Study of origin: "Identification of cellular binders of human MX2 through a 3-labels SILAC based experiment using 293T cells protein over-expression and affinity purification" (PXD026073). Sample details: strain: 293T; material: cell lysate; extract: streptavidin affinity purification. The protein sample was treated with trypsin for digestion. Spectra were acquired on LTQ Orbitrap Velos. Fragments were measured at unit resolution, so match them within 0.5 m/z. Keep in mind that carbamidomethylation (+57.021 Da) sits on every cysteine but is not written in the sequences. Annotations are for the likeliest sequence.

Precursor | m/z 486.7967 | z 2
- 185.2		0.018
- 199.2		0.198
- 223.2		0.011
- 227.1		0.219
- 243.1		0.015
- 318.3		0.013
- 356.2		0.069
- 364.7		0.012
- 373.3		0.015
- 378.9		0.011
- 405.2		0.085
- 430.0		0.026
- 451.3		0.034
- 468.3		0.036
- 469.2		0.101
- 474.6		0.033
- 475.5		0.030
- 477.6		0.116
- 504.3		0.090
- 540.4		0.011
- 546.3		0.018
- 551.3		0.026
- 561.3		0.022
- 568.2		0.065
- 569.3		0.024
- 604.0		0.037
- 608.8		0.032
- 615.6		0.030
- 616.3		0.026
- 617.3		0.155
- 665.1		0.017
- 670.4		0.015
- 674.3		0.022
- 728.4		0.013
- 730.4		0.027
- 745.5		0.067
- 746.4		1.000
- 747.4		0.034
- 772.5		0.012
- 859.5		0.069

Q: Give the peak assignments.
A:
a2: 199.2
b2: 227.1
b3: 356.2
y3: 405.2
b4-H2O: 451.3
b4: 469.2
p-H2O++: 477.6
y4: 504.3
b5-NH3: 551.3
b5: 568.2
b5 M+1: 569.3
y5: 617.3
y6-H2O: 728.4
y6: 746.4
y6 M+1: 747.4
y7: 859.5

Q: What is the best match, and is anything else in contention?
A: LLEIVSYK(+8.01) (very strong)

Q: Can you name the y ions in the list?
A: y3, y4, y5, y6 and y7.

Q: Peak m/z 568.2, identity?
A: m/z 568.2 is due to b5, that is, the first 5 residues (LLEIV), charge 1+.

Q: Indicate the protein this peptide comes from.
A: Ubiquitin carboxyl-terminal hydrolase 7 (USP7, Q93009), residues 941 to 948.

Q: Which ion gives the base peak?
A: That peak, m/z 746.4, is y6: the last 6 residues (EIVSYK), charge 1+.